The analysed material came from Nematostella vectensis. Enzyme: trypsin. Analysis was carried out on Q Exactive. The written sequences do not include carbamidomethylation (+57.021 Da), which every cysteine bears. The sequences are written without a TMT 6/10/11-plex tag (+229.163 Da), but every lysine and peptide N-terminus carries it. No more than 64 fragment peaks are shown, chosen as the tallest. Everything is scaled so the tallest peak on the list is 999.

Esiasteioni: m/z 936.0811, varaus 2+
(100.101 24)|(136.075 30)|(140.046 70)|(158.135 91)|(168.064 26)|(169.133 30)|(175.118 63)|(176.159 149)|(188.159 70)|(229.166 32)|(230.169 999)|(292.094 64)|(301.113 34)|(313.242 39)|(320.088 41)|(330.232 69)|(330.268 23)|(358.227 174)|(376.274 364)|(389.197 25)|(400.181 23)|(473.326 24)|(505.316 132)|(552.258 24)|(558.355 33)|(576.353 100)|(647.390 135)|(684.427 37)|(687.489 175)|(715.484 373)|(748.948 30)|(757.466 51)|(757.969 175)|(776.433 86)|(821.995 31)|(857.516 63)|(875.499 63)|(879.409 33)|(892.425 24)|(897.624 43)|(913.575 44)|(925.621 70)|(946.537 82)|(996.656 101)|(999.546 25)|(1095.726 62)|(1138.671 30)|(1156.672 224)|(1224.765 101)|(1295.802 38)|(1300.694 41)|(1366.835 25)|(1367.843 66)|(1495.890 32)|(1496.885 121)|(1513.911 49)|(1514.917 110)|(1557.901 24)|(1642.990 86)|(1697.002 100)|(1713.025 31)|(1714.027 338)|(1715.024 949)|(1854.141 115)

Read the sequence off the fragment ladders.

A precursor at m/z 936.0811 with charge 2+ means a neutral mass of 1870.148 Da.

The y-ion series, read from the C-terminus, with a start of 19.018 (water plus a proton):
y1 376.274: +357.256 = K(+229.16)
y2 505.316: +129.042 = E
y3 576.353: +71.037 = A
y4 647.390: +71.037 = A
y5 776.433: +129.043 = E
y6 875.499: +99.066 = V
y7 946.537: +71.038 = A
y9 1156.672: +210.135 = possibly L/I + P (order not shown)
Beyond the last y ion, up to the whole peptide (MH+): 714.48 = possibly K(+229.16) + Q, after taking off the terminal +229.16 (order not shown)

b series read N-terminus first; origin at a proton (1.007):
b1 358.227: +357.220 = Q with the terminal +229.16
b2 715.484: +357.257 = K(+229.16)
b4 925.621: +210.137 = possibly L/I + P (order not shown)
b5 996.656: +71.035 = A
b6 1095.726: +99.070 = V
b7 1224.765: +129.039 = E
b8 1295.802: +71.037 = A
b9 1366.835: +71.033 = A
b10 1495.890: +129.055 = E
Last b ion to MH+ minus water: 357.25 = K(+229.16)

The steps fix QK[210.137]AVEAAEK, where a mass stands for residues that they leave open.

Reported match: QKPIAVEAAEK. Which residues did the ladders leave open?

Gap 210.137 -> PI (210.137)
Peptide mass: 1870.150 Da (calculated).

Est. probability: 99%
Matched peaks:
230.169 → tag ion
715.484 → b(2)+
376.274 → y(1)+
1156.672 → y(9)+
687.489 → a(2)+
358.227 → b(1)+
647.390 → y(4)+
505.316 → y(2)+
1224.765 → b(7)+
996.656 → b(5)+
576.353 → y(3)+
776.433 → y(5)+
946.537 → y(7)+
925.621 → b(4)+
330.232 → a(1)+
875.499 → y(6)+
1095.726 → b(6)+
757.466 → y(10)++
897.624 → a(4)+
1295.802 → b(8)+
1495.890 → b(10)+
748.948 → y(10)-NH3++
1138.671 → y(9)-H2O+
1366.835 → b(9)+